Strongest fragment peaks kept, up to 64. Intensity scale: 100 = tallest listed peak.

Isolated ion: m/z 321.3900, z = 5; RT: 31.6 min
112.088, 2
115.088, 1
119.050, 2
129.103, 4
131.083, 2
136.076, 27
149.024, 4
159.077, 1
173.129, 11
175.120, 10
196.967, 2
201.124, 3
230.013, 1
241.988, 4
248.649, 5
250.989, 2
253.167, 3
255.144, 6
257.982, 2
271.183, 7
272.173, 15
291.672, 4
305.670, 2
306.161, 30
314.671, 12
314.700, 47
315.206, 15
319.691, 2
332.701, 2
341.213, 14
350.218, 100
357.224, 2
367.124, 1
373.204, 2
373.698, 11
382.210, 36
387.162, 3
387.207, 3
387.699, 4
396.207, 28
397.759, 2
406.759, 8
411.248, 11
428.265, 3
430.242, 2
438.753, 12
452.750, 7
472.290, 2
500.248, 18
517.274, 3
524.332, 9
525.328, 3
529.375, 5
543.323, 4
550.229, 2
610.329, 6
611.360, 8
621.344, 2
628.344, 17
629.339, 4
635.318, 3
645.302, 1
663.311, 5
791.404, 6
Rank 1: KLRDDYLASLRPR
Probability: 0.99
Mods: none; Elemental formula: C70H119N23O20; Precursor error: +8.4 ppm; Matched intensity: 74%; Backbone bonds with an ion: 7 of 12; Protein: N-acetylglutamate synthase, mitochondrial (NAGS, Q8N159); Location: 402-414; Residues the ladder does not order: K1-D5, L10-R11
Matched peaks: 350.218 = y6^2+, 314.700 = y5^2+, 306.161 = b5-NH3^2+, 396.207 = b6^2+, 136.076 = Y immonium, 500.248 = LRDD internal, 628.344 = b5, 272.173 = y2, 341.213 = y6-H2O^2+, 314.671 = b5^2+, 411.248 = y3-NH3, 173.129 = SL-CO internal, 175.120 = y1, 524.332 = y4-NH3, 406.759 = y7^2+, 611.360 = y5-NH3, 452.750 = b7^2+, 271.183 = y4^2+, 610.329 = b5-H2O, 791.404 = b6, 255.144 = y2-NH3, 248.649 = b4-NH3^2+, 387.207 = b6-H2O^2+, 387.162 = RDD internal, 428.265 = ASLR internal, 201.124 = SL internal, 305.670 = b5-H2O^2+, 112.088 = R-NH3 immonium, 131.083 = AS-CO internal, 550.229 = RDDY internal, 357.224 = SLR internal, 397.759 = y7-H2O^2+, 159.077 = AS internal

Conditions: The analysed material came from Homo sapiens. Digest: trypsin. Method used for fragmentation: HCD.